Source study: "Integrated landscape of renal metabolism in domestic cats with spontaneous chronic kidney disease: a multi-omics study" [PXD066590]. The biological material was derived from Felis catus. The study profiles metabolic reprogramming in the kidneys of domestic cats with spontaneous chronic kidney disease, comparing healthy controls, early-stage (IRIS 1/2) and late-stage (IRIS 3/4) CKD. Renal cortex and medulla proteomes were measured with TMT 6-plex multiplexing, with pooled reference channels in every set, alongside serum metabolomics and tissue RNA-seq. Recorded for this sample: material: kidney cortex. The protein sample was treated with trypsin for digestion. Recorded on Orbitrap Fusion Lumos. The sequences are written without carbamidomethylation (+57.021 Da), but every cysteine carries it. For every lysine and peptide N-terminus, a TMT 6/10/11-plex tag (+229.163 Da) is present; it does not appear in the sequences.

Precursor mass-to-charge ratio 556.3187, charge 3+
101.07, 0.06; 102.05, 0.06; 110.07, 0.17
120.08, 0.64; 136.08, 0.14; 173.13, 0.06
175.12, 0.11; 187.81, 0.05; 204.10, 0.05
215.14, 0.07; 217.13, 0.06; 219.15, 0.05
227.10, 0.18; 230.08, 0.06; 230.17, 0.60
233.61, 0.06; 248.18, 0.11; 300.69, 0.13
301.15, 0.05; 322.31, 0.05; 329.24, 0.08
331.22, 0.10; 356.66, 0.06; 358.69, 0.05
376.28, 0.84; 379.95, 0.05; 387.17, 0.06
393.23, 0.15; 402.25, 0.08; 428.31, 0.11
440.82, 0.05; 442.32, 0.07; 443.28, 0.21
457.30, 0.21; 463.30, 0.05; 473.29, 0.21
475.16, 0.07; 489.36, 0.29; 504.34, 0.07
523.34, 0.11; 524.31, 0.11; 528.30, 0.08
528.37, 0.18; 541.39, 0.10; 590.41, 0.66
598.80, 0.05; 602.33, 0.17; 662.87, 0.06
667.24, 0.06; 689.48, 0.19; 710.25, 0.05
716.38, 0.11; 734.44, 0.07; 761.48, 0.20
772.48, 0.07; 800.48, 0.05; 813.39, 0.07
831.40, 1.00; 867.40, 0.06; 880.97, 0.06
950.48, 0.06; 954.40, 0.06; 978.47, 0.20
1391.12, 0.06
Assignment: TAAENDFVTLK
How sure: secure
Alternative assignments: none
Modifications: only the fixed ones
Error: -0.0 ppm
Species: Homo sapiens
Order taken from the database: none
Interpreted peaks: 376.28 = y_1 | 489.36 = y_2 | 590.41 = y_3 | 689.48 = y_4 | 331.22 = b_1 | 402.25 = b_2 | 473.29 = b_3 | 602.33 = b_4 | 716.38 = b_5 | 831.40 = b_6 | 978.47 = b_7 | 813.39 = b_6-H2O | 950.48 = a_7 | 215.14 = internal-TL | 230.08 = internal-ND | 102.05 = immonium E | 120.08 = immonium F | 230.17 = intact tag